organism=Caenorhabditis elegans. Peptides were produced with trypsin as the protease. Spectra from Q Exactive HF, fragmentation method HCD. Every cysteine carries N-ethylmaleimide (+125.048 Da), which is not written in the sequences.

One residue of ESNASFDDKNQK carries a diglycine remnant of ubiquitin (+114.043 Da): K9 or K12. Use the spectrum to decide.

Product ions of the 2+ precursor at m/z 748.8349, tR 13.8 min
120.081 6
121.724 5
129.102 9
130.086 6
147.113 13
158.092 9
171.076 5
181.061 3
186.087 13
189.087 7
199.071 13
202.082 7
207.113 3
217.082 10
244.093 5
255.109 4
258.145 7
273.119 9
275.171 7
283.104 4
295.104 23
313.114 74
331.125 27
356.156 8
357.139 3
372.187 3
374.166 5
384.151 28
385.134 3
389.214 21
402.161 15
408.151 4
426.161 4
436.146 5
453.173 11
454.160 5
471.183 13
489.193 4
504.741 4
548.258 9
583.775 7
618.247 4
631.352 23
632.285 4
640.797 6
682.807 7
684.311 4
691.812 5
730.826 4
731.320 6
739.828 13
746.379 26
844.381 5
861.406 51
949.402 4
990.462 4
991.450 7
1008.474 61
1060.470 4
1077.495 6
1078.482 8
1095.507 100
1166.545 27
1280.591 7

Supporting ion data: y(1) at 147.113 and y(2) at 275.171. Fit: K9, not K12. It sits on K9: ESNASFDDK(gg)NQK.

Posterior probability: 99%
Fragment ions: 120.08 -> F immonium | 129.10 -> y(1)-18 | 130.09 -> y(1)-17 | 147.11 -> y(1) | 158.09 -> internal NA-28 | 186.09 -> internal NA | 189.09 -> a(2) | 199.07 -> b(2)-18 | 202.08 -> internal SN | 217.08 -> b(2) | 255.11 -> internal SNA-18 | 258.15 -> y(2)-17 | 273.12 -> internal SNA | 275.17 -> y(2) | 313.11 -> b(3)-18 | 331.13 -> b(3) | 372.19 -> y(3)-17 | 374.17 -> a(4) | 384.15 -> b(4)-18 | 385.13 -> b(4)-17 | 389.21 -> y(3) | 402.16 -> b(4) | 471.18 -> b(5)-18 | 489.19 -> b(5) | 504.74 -> y(7)^2 | 548.26 -> y(8)^2 | 583.78 -> y(9)^2 | 618.25 -> b(6)-18 | 631.35 -> y(4) | 632.29 -> y(10)-17^2 | 640.80 -> y(10)^2 | 684.31 -> y(11)^2 | 739.83 -> p-18^2 | 746.38 -> y(5) | 844.38 -> y(6)-17 | 861.41 -> y(6) | 990.46 -> y(7)-18 | 991.45 -> y(7)-17 | 1008.47 -> y(7) | 1077.50 -> y(8)-18 | 1078.48 -> y(8)-17 | 1095.51 -> y(8) | 1166.55 -> y(9) | 1280.59 -> y(10)